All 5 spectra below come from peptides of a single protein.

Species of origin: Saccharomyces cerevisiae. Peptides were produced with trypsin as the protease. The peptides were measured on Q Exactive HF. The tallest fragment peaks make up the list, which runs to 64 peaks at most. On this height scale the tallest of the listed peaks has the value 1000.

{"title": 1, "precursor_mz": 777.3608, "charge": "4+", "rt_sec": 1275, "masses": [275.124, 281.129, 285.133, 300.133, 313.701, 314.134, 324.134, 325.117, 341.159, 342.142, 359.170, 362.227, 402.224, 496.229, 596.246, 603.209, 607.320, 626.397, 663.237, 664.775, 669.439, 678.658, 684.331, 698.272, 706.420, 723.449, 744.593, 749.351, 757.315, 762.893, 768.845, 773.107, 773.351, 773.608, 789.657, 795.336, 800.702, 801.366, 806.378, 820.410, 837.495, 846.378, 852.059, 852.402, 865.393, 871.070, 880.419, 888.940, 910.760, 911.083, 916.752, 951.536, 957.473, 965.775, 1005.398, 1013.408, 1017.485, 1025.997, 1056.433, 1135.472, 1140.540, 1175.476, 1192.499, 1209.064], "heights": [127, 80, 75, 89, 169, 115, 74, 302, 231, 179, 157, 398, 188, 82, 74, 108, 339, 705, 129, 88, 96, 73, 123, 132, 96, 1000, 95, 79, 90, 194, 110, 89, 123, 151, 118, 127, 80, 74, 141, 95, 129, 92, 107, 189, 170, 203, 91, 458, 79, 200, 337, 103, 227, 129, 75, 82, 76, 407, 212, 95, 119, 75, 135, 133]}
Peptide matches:
- NPFHGHHNDHHHDRENSSNNPPQLIR (near certain)
Labelled peaks:
- 723.449: y6
- 626.397: y5
- 888.940: y15^2
- 1025.997: y17^2
- 362.227: y6^2
- 916.752: y23^3
- 341.159: b3-H2O
- 957.473: y16^2
- 1056.433: b9
- 871.070: y22^3
- 762.893: y13^2
- 342.142: b3-NH3
- 313.701: y5^2
- 359.170: b3
- 773.608: prec-NH3^4+2i
- 806.378: y20^3
- 1192.499: b20^2
- 1209.064: y20^2
- 965.775: y24^3
- 837.495: y7
- 275.124: int HH
- 795.336: b20^3
- 773.351: prec-NH3^4+i
- 684.331: y17^3
- 1140.540: y19^2
- 852.059: y21^3
- 951.536: y8
- 706.420: y6-NH3
- 820.410: y14^2
- 1135.472: b19^2
- 880.419: y15-NH3^2
- 757.315: b19^3
- 773.107: prec-NH3^4
- 496.229: b4
- 1017.485: y17-NH3^2
- 1175.476: b10-H2O
- 285.133: int FH

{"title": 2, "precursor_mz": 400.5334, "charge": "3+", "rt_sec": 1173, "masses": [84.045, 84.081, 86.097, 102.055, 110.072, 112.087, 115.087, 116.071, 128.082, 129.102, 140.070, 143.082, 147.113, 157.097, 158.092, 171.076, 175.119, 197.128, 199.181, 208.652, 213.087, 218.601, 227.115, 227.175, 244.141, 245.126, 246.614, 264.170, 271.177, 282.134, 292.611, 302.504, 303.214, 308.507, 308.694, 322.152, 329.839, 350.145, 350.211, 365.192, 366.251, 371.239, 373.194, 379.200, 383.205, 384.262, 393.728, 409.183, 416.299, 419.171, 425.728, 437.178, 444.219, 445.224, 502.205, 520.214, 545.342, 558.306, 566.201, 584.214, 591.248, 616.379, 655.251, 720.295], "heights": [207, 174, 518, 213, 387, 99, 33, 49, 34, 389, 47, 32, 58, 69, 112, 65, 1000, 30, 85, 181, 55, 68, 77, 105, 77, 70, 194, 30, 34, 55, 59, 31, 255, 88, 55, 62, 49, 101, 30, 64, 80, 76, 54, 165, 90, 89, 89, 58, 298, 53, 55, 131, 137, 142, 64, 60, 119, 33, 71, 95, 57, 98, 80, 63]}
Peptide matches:
- [-17.0265]-QTHSM[+15.9949]AELKR (near certain)
Labelled peaks:
- 175.119: y1
- 86.097: imm(L/I)
- 110.072: imm(H)
- 416.299: y3
- 303.214: y2
- 102.055: imm(E)
- 84.045: a1
- 208.652: y3^2
- 84.081: imm(K-NH3)
- 379.200: prec-CH4SO^3
- 437.178: b4
- 545.342: y4
- 158.092: y1-NH3
- 350.145: b3
- 112.087: imm(R-NH3)
- 616.379: y5
- 584.214: b5
- 393.728: y7-CH4SO^2
- 655.251: b6
- 566.201: b5-H2O
- 720.295: b7-CH4SO
- 322.152: a3
- 520.214: b5-CH4SO
- 292.611: b5^2
- 409.183: a4
- 591.248: b6-CH4SO
- 213.087: b2
- 308.694: y5^2
- 425.728: y7^2
- 419.171: b4-H2O
- 329.839: y8^3
- 264.170: y4-H2O^2

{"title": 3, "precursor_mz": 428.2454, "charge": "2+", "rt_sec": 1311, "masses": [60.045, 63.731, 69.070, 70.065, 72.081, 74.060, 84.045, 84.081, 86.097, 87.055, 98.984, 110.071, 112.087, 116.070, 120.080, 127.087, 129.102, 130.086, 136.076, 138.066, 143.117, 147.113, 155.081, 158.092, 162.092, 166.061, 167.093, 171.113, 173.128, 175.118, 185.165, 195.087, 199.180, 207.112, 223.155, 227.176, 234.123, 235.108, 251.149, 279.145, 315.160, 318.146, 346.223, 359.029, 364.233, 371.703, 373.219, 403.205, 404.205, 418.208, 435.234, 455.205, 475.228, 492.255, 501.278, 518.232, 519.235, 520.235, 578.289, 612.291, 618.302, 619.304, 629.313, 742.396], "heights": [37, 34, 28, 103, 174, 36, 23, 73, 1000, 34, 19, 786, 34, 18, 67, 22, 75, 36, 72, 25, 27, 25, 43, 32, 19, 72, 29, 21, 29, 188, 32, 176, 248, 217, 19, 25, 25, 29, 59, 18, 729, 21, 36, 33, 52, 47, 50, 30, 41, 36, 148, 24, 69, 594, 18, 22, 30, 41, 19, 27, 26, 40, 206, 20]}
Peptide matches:
- IIHGPYR (very likely)
Labelled peaks:
- 86.097: imm(L/I)
- 110.071: imm(H)
- 315.160: y5^2
- 492.255: y4
- 199.180: a2
- 629.313: y5
- 175.118: y1
- 195.087: int HG
- 435.234: y3
- 70.065: imm(P)
- 136.076: imm(Y)
- 475.228: y4-NH3
- 251.149: int IH
- 364.233: b3
- 371.703: y6^2
- 155.081: int GP
- 418.208: y3-NH3
- 346.223: b3-H2O
- 112.087: imm(R-NH3)
- 158.092: y1-NH3
- 167.093: int HG-CO
- 612.291: y5-NH3
- 227.176: b2
- 455.205: int HGPY
- 127.087: int GP-CO
- 318.146: int GPY
- 742.396: y6
- 223.155: int IH-CO

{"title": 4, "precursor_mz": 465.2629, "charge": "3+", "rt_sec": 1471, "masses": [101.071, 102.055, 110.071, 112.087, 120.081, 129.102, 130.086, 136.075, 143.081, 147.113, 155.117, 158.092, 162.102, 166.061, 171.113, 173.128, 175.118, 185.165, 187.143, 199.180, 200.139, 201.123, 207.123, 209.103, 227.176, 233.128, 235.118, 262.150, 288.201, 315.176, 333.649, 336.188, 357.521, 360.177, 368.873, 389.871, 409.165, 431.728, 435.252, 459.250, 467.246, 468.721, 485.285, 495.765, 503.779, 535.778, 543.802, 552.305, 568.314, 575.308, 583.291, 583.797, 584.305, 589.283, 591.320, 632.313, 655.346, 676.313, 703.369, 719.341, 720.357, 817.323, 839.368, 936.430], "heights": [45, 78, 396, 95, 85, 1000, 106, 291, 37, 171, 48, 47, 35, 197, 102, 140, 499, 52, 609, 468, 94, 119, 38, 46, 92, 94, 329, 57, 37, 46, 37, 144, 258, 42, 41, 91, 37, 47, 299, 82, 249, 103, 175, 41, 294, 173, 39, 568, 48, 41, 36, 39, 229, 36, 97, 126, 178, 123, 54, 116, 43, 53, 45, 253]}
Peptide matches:
- LLPHASRPIM[+15.9949]SR (near certain)
Labelled peaks:
- 552.305: y10-CH4SO^2
- 175.118: y1
- 199.180: a2
- 110.071: imm(H)
- 435.252: y8-CH4SO^2
- 503.779: y9-CH4SO^2
- 357.521: y9^3
- 467.246: y8^2
- 584.305: y10^2
- 535.778: y9^2
- 112.087: imm(R-NH3)
- 227.176: b2
- 389.871: y10^3
- 262.150: y2
- 431.728: y7^2
- 158.092: y1-NH3
- 315.176: int ASR

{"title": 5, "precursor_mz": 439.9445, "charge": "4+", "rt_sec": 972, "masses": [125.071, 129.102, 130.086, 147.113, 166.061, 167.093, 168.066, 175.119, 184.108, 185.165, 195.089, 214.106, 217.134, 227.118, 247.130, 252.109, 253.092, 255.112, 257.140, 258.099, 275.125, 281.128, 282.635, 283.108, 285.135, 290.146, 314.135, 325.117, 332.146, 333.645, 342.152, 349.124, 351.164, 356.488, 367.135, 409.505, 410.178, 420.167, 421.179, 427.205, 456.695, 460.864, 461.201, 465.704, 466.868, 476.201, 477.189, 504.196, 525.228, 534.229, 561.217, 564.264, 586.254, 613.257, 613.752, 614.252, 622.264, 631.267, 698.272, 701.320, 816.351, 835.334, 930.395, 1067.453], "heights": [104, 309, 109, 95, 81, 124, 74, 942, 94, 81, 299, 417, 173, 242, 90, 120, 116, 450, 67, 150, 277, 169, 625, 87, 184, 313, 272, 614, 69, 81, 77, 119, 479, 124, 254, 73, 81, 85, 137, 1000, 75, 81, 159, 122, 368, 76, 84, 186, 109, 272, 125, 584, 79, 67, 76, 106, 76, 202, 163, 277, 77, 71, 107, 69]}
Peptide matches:
- NPFHGHHNDHHHDR (near certain)
Labelled peaks:
- 427.205: y3
- 175.119: y1
- 282.635: y4^2
- 564.264: y4
- 351.164: y5^2
- 214.106: y3^2
- 466.868: y11^3
- 290.146: y2
- 195.089: int HG
- 701.320: y5
- 275.125: int HH
- 534.229: y8^2
- 367.135: int HND
- 631.267: y10^2
- 504.196: int HHND
- 285.135: int FH
- 421.179: y10^3
- 356.488: y8^3
- 167.093: int HG-CO
- 465.704: y7^2
- 252.109: int HN
- 253.092: int DH
- 525.228: y8-H2O^2
- 930.395: y7
- 184.108: a2
- 247.130: int HH-CO
- 410.178: y3-NH3
- 586.254: prec^3
- 816.351: y6
- 622.264: y10-H2O^2
- 456.695: y7-H2O^2
- 1067.453: y8
- 332.146: int HGH
- 257.140: int FH-CO

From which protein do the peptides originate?
Serine/threonine-protein kinase HRK1 (HRK1, Q08732).

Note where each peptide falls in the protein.
NPFHGHHNDHHHDR (8-21), NPFHGHHNDHHHDRENSSNNPPQLIR (8-33), QTHSMAELKR (119-128), IIHGPYR (680-686), LLPHASRPIMSR (690-701).

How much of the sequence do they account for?
55 of its 759 residues (7%).